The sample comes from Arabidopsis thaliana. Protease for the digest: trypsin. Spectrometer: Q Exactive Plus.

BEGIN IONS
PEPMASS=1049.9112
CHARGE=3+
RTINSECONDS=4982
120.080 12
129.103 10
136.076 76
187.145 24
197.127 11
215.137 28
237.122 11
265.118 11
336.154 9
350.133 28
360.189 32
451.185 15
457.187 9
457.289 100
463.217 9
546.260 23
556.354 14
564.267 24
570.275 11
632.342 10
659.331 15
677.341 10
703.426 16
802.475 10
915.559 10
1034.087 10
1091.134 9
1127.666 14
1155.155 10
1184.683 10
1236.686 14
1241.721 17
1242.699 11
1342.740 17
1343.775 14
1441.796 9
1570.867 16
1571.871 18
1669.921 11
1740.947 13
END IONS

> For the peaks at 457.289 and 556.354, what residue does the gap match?
A gap of 99.065 fits valine (V), residue mass 99.068.

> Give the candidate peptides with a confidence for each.
ITYADLYQLAGVVAVEVTGGPDIVFVPGRK
ID confidence: 0.99

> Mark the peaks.
120.08 F immonium
129.10 y1-H2O
136.08 Y immonium
187.15 a2
197.13 b2-H2O
215.14 b2
237.12 int(TY-CO)
265.12 int(TY)
336.15 int(TYA)
350.13 int(YAD)
360.19 b3-H2O
451.19 int(TYAD)
457.29 y4
463.22 int(YADL)
546.26 b5-H2O
556.35 y5
564.27 b5
659.33 b6-H2O
677.34 b6
703.43 y6
1034.09 y21(2+)
1127.67 y10
1184.68 y11
1241.72 y12
1342.74 y13
1441.80 y14
1570.87 y15
1571.87 y15 isotope
1669.92 y16
1740.95 y17

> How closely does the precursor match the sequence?
The theoretical m/z is 1049.9078, which gives an error of +3.2 ppm.